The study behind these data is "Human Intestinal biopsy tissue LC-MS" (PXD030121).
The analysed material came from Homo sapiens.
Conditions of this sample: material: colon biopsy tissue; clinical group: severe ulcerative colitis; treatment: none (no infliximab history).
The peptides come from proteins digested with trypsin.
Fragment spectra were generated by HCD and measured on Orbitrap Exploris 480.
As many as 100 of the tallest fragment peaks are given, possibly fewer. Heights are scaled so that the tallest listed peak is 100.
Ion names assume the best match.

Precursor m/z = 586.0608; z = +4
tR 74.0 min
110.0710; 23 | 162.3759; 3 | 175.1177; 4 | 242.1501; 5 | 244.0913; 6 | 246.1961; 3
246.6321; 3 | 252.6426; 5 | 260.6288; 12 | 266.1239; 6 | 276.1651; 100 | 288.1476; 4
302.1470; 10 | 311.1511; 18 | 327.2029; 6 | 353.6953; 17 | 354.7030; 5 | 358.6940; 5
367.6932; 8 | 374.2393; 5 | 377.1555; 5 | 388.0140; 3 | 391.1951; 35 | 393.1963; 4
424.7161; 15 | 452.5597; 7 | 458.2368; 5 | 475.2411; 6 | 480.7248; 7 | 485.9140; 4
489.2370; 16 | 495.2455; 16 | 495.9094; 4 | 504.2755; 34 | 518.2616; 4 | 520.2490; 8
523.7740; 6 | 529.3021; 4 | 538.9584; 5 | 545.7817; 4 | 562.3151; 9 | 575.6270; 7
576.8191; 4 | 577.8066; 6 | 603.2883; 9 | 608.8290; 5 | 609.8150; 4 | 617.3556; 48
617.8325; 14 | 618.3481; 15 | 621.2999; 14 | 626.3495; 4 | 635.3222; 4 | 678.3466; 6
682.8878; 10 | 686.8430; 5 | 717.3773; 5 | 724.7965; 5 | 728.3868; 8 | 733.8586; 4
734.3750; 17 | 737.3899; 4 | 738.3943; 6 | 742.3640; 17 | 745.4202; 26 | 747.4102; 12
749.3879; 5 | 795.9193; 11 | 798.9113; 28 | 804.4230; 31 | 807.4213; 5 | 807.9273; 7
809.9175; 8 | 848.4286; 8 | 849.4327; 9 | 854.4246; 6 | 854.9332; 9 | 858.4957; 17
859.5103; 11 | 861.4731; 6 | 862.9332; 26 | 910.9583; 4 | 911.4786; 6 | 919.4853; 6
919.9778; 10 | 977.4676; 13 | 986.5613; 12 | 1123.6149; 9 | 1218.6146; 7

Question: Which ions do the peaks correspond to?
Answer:
| m/z | ion |
|---|---|
| 175.1177 | y1+ |
| 276.1651 | y2+ |
| 391.1951 | y3+ |
| 504.2755 | y4+ |
| 252.6426 | y4++ |
| 617.3556 | y5+ |
| 745.4202 | y6+ |
| 858.4957 | y7+ |
| 986.5613 | y8+ |
| 1123.6149 | y9+ |
| 562.3151 | y9++ |
| 626.3495 | y10++ |
| 682.8878 | y11++ |
| 747.4102 | y12++ |
| 804.4230 | y13++ |
| 911.4786 | y15++ |
| 520.2490 | b5+ |
| 260.6288 | b5++ |
| 621.2999 | b6+ |
| 311.1511 | b6++ |
| 734.3750 | b7+ |
| 367.6932 | b7++ |
| 848.4286 | b8+ |
| 424.7161 | b8++ |
| 977.4676 | b9+ |
| 489.2370 | b9++ |
| 545.7817 | b10++ |
| 1218.6146 | b11+ |
| 609.8150 | b11++ |
| 678.3466 | b12++ |
| 452.5597 | b12+++ |
| 742.3640 | b13++ |
| 495.2455 | b13+++ |
| 798.9113 | b14++ |
| 862.9332 | b15++ |
| 575.6270 | b15+++ |
| 919.4853 | b16++ |
| 728.3868 | y6-NH3+ |
| 617.8325 | y10-NH3++ |
| 738.3943 | y12-H2O++ |
| 795.9193 | y13-NH3++ |
| 603.2883 | b6-H2O+ |
| 302.1470 | b6-H2O++ |
| 358.6940 | b7-H2O++ |
| 480.7248 | b9-NH3++ |
| 733.8586 | b13-NH3++ |
| 854.4246 | b15-NH3++ |
| 910.9583 | b16-NH3++ |
| 242.1501 | internal-IQ |
| 244.0913 | internal-NE |
| 266.1239 | internal-QH |
| 110.0710 | imm. H |
| 854.9332 | b15-NH3++ iso1 |

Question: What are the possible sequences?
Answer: PGVHETLNEIQHQLQLLDTR - 0.99

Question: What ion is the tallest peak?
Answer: m/z 276.1651: y2+, the last 2 residues (TR), charge 1+.

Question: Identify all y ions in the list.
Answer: y1, y2, y3, y4, y5, y6, y7, y8, y9, y10, y11, y12, y13 and y15.